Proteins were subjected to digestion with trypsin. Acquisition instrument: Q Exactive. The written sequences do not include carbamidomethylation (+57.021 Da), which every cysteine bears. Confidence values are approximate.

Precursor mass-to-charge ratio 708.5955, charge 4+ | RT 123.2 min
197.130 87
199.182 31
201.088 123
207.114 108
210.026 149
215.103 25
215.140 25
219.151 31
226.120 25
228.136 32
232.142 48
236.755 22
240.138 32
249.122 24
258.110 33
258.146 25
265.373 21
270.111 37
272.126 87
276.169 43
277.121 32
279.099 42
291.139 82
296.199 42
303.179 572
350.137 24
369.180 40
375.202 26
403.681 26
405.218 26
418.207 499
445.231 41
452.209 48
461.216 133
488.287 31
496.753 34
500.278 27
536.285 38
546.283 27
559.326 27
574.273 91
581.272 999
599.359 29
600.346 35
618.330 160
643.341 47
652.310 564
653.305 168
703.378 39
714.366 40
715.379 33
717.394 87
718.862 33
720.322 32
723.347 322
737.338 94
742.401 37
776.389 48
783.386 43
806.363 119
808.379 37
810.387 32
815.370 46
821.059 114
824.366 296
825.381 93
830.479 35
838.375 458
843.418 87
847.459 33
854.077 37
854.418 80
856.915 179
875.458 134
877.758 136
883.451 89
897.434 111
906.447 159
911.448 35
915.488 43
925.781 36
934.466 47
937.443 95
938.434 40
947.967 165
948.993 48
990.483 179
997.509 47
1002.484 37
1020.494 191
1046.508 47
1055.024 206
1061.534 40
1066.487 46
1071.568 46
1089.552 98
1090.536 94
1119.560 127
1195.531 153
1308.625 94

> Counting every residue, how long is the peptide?
25 residues.

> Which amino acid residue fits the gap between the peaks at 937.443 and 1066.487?
Delta = 129.044; match: glutamate (E) (residue mass 129.043).

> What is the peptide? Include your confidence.
* ANKMEYSPVVFEKLEEVDAAYDAGR - 99%

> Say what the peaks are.
232.142: y2
303.179: y3
418.207: y4
581.272: y5
291.139: y5^2
652.310: y6
723.347: y7
838.375: y8
937.443: y9
1066.487: y10
1195.531: y11
1308.625: y12
718.862: y13^2
783.386: y14^2
856.915: y15^2
906.447: y16^2
445.231: b4
574.273: b5
737.338: b6
824.366: b7
461.216: b8^2
1020.494: b9
1119.560: b10
546.283: b14^3
883.451: b15^2
947.967: b16^2
997.509: b17^2
1055.024: b18^2
1090.536: b19^2
806.363: b7-H2O
403.681: b7-H2O^2
452.209: b8-H2O^2
1002.484: b9-H2O
1046.508: b18-NH3^2
197.130: internal-PV
215.103: internal-VD
240.138: internal-EK-H2O
258.110: internal-DAA
258.146: internal-EK
277.121: internal-FE
279.099: internal-YD
296.199: internal-PVV
350.137: internal-AYD
405.218: internal-FEK
500.278: internal-EKLE

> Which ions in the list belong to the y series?
y2, y3, y4, y5, y6, y7, y8, y9, y10, y11, y12, y13, y14, y15 and y16.

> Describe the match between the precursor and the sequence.
Calculated m/z 708.5944 implies an error of +1.6 ppm.